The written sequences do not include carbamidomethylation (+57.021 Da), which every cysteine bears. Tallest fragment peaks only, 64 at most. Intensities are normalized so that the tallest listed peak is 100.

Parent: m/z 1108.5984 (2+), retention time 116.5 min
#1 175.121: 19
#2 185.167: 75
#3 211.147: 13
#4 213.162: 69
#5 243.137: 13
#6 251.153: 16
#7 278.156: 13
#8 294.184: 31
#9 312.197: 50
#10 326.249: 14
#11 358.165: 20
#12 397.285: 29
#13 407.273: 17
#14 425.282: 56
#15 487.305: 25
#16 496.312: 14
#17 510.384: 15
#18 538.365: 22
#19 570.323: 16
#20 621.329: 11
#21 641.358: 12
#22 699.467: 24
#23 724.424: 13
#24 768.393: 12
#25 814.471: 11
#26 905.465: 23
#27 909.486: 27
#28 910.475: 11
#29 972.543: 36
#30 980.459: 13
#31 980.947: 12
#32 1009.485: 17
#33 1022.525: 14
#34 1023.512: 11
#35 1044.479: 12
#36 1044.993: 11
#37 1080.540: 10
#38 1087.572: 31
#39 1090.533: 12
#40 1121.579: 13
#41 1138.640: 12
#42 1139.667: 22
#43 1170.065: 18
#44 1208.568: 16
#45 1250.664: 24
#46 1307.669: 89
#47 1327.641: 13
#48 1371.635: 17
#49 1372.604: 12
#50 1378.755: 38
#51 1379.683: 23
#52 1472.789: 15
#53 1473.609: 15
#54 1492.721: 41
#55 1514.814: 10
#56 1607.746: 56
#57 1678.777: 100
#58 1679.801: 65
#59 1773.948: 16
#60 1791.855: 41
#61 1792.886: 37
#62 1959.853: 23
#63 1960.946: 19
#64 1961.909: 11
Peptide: LPTIIADNAGYDSADLVAQLR
Confidence: 99%
Not ruled out: n/a
Modifications: none | Calculated mass: 2215.1485 Da | Matched intensity: 43% | Bonds covered: 12 of 20 | Source protein: T-complex protein 1 subunit beta (CCT2, P78371) | Position in protein: 446-466 | Organism: Homo sapiens | Cleavage: one end was not made by the enzyme
Fragment assignments:
y1 175.12
y4 487.31
y7 814.47
y9 972.54
y10 1087.57
y12 1307.67
y14 1492.72
y15 1607.75
y16 1678.78
y17 1791.86
b2 211.15
b3 312.20
b4 425.28
b5 538.37
b7 724.42
b9 909.49
b3-H2O 294.18
b4-H2O 407.27
int. PTIIA 496.31

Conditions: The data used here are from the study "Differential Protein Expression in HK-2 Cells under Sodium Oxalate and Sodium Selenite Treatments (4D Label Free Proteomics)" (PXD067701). The sample was sourced from Homo sapiens. The sample: strain: HK-2; material: cells; treatment: sodium oxalate. Proteins were cut into peptides with trypsin. Note that the data were acquired on Q Exactive with HCD fragmentation.